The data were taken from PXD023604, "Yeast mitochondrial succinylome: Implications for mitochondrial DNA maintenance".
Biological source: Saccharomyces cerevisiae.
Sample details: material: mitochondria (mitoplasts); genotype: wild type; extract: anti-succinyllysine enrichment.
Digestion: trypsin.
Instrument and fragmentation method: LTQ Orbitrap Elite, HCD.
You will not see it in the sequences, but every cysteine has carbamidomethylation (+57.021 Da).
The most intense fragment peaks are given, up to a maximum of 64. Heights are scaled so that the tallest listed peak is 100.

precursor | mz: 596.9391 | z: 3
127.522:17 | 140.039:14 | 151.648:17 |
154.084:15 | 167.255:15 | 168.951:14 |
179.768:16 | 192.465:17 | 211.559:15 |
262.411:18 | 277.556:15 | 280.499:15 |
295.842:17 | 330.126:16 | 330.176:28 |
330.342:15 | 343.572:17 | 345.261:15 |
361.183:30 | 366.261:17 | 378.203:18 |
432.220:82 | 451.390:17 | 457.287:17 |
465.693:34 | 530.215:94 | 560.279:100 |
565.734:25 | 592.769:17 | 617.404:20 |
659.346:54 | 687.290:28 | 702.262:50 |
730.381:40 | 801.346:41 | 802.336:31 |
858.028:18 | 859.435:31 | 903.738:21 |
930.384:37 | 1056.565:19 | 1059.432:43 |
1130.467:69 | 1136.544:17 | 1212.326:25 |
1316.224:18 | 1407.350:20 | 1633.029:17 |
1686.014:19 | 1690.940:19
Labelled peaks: 361.183 = y3, 432.220 = y4, 560.279 = y5, 659.346 = y6, 330.176 = y6^2, 730.381 = y7, 859.435 = y8, 702.262 = b6, 801.346 = b7, 930.384 = b8, 465.693 = b8^2, 1059.432 = b9, 530.215 = b9^2, 1130.467 = b10, 565.734 = b10^2
Ranking:
1. EGREDDVEEAVQAADR | 0.99
Mods: none
Formula: C70H113N23O32
Monoisotopic mass: 1787.7922 Da
Mass error: +1.8 ppm
Intensity explained: 55%
Bond coverage: 8 of 15
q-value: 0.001
Protein: Potassium-activated aldehyde dehydrogenase, mitochondrial (ALD4, P46367)
Taxon: Saccharomyces cerevisiae
Precursor neutral mass: 1787.795 Da
Termini: one end was not made by the enzyme
Residues the ladder does not order: E1-D6, A14-R16